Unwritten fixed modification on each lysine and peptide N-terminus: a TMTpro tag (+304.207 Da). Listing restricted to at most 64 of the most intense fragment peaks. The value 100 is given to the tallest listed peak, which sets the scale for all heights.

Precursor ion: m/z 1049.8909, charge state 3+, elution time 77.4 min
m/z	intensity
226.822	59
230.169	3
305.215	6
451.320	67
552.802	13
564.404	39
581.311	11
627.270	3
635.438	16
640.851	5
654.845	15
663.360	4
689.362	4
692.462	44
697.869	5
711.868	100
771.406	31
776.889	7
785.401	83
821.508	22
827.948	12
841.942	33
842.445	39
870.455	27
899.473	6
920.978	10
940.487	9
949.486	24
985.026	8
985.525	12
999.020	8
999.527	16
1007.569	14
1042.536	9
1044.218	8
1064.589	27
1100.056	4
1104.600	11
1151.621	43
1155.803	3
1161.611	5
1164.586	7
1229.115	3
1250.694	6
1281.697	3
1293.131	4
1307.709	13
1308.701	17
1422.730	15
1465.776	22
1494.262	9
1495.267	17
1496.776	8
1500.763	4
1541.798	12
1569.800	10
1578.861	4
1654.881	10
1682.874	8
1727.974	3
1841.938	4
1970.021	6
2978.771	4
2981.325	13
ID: NRELSAEGFNFIGTGVSGGEEGALK - very high
Mods: only the fixed ones; Elemental formula: C125[13C]14H221N33[15N]4O45; Precursor mass error: +0.5 ppm; Bonds covered: 17 of 24; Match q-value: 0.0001; Precursor neutral mass: 3146.651 Da; Residues the ladder does not order: N1-E7, G19-E20
Peak annotations: y1 = 451.320 | y2 = 564.404 | y3 = 635.438 | y4 = 692.462 | y5 = 821.508 | y7 = 1007.569 | y8 = 1064.589 | y9 = 1151.621 | y10 = 1250.694 | y11 = 1307.709 | y13 = 1465.776 | y14 = 1578.861 | b7 = 1104.600 | b7(2+) = 552.802 | b8 = 1161.611 | b8(2+) = 581.311 | b9 = 1308.701 | b9(2+) = 654.845 | b10 = 1422.730 | b10(2+) = 711.868 | b11 = 1569.800 | b11(2+) = 785.401 | b12 = 1682.874 | b12(2+) = 841.942 | b13(2+) = 870.455 | b14(2+) = 920.978 | b15(2+) = 949.486 | b16(2+) = 999.020 | b17(2+) = 1042.536 | y17-NH3 = 1970.021 | y17-H2O(2+) = 985.026 | b11-NH3(2+) = 776.889 | b15-H2O(2+) = 940.487 | a11 = 1541.798 | a12 = 1654.881 | parent-NH3(3+) = 1044.218 | whole tag = 305.215 | b12(2+) M+1 = 842.445 | y17-H2O(2+) M+1 = 985.525 | b16(2+) M+1 = 999.527

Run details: The enzyme used for digestion was trypsin. Acquisition was done on Orbitrap Fusion Lumos.